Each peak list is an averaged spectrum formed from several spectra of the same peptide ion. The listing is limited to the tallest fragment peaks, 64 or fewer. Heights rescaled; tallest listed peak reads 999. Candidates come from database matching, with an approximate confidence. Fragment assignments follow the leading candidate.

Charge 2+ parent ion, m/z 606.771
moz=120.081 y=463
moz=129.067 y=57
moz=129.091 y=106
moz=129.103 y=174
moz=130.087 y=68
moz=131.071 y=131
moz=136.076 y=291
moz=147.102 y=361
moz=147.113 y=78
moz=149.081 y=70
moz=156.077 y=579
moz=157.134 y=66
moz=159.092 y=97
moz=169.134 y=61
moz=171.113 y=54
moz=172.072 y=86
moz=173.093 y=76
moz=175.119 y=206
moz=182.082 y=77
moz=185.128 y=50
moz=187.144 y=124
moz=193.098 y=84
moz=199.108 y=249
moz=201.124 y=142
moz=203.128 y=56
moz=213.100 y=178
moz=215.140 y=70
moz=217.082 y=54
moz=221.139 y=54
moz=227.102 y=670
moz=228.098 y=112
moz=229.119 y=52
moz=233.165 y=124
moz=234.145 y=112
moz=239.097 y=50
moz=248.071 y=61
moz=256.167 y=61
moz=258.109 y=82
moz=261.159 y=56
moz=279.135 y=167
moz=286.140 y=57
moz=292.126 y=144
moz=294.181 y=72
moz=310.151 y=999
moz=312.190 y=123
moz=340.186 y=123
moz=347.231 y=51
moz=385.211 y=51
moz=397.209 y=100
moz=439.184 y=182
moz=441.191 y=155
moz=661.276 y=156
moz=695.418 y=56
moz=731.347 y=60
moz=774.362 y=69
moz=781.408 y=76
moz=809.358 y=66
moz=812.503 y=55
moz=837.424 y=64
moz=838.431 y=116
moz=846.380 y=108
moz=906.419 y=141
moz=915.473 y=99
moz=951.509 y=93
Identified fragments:
156.077 y1
136.076 imm(Y)
439.184 b4
213.100 y2
661.276 y6
441.191 y4
292.126 b3-H2O
340.186 internal-PEI
397.209 internal-PEIG
774.362 y7
Likeliest peptide: Q(-17.03)TPEIGYMPGH
Probability correct: 0.99
Other possibilities: -
Elemental formula: C54H77N13O17S
Calculated mass: 1211.5281 Da
Explained intensity: 22%
From protein: Protein/nucleic acid deglycase 1 (hchA, P31658)
Taxon: Escherichia coli

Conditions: This one is from Escherichia coli. Fragmentation | HCD.